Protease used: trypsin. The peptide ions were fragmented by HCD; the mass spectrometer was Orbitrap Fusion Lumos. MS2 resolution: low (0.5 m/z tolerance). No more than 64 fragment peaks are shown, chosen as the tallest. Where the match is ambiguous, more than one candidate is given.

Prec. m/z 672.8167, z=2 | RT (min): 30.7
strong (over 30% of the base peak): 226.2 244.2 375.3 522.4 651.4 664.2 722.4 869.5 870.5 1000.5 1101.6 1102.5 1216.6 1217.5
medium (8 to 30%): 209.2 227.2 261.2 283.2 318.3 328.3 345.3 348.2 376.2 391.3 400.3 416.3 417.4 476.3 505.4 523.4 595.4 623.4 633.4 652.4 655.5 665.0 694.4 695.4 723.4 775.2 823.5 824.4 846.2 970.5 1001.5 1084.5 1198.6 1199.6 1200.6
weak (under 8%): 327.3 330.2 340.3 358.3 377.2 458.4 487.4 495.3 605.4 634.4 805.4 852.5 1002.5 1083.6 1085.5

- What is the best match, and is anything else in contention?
  KDTMFAEFGGNK (near certain)

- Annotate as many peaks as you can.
  226.2: b2-H2O, 244.2: b2, 261.2: y2, 318.3: y3, 327.3: b3-H2O, 328.3: b3-NH3, 345.3: b3, 358.3: y4-NH3, 375.3: y4, 376.2: y4+i, 458.4: b4-H2O, 476.3: b4, 505.4: y5-NH3 or b9-H2O^2, 522.4: y5, 523.4: y5+i, 595.4: a5, 605.4: b5-H2O, 623.4: b5, 633.4: y6-H2O, 651.4: y6, 652.4: y6+i, 664.2: precursor-H2O^2, 694.4: b6, 722.4: y7, 723.4: y7+i, 805.4: b7-H2O, 823.5: b7, 824.4: b7+i, 852.5: y8-NH3, 869.5: y8, 870.5: y8+i, 970.5: b8, 1000.5: y9, 1001.5: y9+i, 1083.6: y10-H2O, 1084.5: b10, 1085.5: b10+i, 1101.6: y10, 1102.5: y10+i, 1198.6: b11, 1199.6: y11-NH3, 1200.6: y11-NH3+i, 1216.6: y11, 1217.5: y11+i